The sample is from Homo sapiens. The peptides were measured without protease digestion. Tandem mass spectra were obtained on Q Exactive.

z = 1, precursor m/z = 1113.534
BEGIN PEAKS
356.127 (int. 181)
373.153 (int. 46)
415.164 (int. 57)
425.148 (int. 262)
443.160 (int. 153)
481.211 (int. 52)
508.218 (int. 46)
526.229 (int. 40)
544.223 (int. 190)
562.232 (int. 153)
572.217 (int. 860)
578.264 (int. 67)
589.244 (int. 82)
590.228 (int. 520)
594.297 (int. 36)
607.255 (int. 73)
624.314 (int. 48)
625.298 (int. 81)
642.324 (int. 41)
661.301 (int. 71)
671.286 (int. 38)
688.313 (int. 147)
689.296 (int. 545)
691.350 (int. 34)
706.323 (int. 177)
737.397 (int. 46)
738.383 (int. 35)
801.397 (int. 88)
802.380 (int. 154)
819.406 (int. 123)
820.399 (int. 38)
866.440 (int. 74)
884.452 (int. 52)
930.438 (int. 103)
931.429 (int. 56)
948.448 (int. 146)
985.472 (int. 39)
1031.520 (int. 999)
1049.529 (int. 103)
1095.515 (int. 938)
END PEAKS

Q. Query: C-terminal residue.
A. Phenylalanine, F.

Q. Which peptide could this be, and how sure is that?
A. QPM[+15.9949]SFVLEF
Match probability: 99%
Other contenders: none

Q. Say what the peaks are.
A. 373.153: b3; 443.160: b4-NH3; 481.211: M[+15.9949]SFV internal; 578.264: PM[+15.9949]SFV internal; 589.244: b5-H2O; 590.228: b5-NH3; 607.255: b5; 642.324: b6-CH4SO; 688.313: b6-H2O; 689.296: b6-NH3; 691.350: PM[+15.9949]SFVL internal; 706.323: b6; 801.397: b7-H2O; 802.380: b7-NH3; 819.406: b7; 884.452: b8-CH4SO; 930.438: b8-H2O; 931.429: b8-NH3; 948.448: b8; 985.472: y8; 1049.529: prec-CH4SO; 1095.515: prec-H2O

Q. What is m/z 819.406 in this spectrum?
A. You are looking at b7 at m/z 819.406, which corresponds to the first 7 residues (QPMSFVL), charge 1+.

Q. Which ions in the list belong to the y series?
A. y8.

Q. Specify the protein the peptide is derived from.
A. Nucleosome assembly protein 1-like 4 (NAP1L4, Q99733), residues 200 to 208; number of other genes with the same peptide: 1.

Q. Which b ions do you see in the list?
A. b3, b5, b6, b7 and b8.